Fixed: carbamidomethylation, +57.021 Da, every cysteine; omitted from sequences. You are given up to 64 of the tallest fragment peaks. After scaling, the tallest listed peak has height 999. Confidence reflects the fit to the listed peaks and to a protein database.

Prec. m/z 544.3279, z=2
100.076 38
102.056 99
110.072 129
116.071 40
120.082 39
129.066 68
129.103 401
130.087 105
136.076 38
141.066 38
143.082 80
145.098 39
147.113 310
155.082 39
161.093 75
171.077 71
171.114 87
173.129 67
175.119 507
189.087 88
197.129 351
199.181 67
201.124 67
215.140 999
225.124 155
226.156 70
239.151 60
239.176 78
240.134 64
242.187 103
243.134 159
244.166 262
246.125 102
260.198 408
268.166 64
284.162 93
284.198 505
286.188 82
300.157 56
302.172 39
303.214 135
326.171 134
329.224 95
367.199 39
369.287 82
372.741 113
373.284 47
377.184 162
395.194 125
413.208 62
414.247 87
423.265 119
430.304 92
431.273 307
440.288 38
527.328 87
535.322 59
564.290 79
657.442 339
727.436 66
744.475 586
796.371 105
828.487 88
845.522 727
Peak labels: y1 (175.119), y2 (303.214), y3 (431.273), y5 (657.442), y5++ (329.224), y6 (744.475), y6++ (372.741), y7 (845.522), y7++ (423.265), b2 (243.134), y2-NH3 (286.188), y3-NH3 (414.247), y4-NH3 (527.328), y7-NH3 (828.487), b2-H2O (225.124), b3-H2O (326.171), b4-H2O (413.208), a1 (102.056), a2 (215.140), parent-H2O++ (535.322), int(TS-CO) (161.093), int(TS-H2O) (171.077), int(SL-CO) (173.129), int(TS) (189.087), int(SL) (201.124), int(LTS-H2O) (284.162), int(LTS) (302.172)
Candidates, best first:
- ELTSLIQKR, 99%
PTMs: none
Elemental formula: C47H86N14O15
Mass error: +1.4 ppm
Explained intensity: 55%
Cleavages seen: 6 of 8
Organism: Neurospora crassa
Order not shown by the fragments: E1-L2

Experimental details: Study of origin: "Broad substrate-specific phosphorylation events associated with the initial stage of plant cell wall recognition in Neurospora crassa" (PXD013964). Sample: Neurospora crassa. The peptides come from proteins digested with trypsin. The spectra were recorded on Q Exactive.